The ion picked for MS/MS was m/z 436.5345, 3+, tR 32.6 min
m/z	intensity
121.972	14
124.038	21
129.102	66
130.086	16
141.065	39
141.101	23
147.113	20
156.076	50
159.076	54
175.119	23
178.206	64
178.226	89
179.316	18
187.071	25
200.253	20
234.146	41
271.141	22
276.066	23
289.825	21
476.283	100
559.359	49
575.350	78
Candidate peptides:
* GEGDC(+57.02)DVVK(+114.04)SK - near certain
Mods: carbamidomethylation on C5 and a diglycine remnant of ubiquitin on K9 | Calculated mass: 1306.5823 Da | Error: -0.5 ppm | Share of listed intensity explained: 46% | Backbone bonds with an ion: 5 of 10 | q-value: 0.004
Marked peaks:
- 129.102: y(1)-H2O
- 130.086: y(1)-NH3
- 147.113: y(1)
- 159.076: a(2)
- 187.071: b(2)
- 234.146: y(2)
- 476.283: y(3)
- 575.350: y(4)

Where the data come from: Taxonomy: Homo sapiens. Sample details: strain: HEK293T; material: cells; genotype: mysterin RING finger mutant (H4014N) overexpression; extract: K-ε-GG ubiquitin remnant peptide enrichment. Peptides were produced with trypsin as the protease. These are HCD spectra acquired on Orbitrap Fusion Lumos.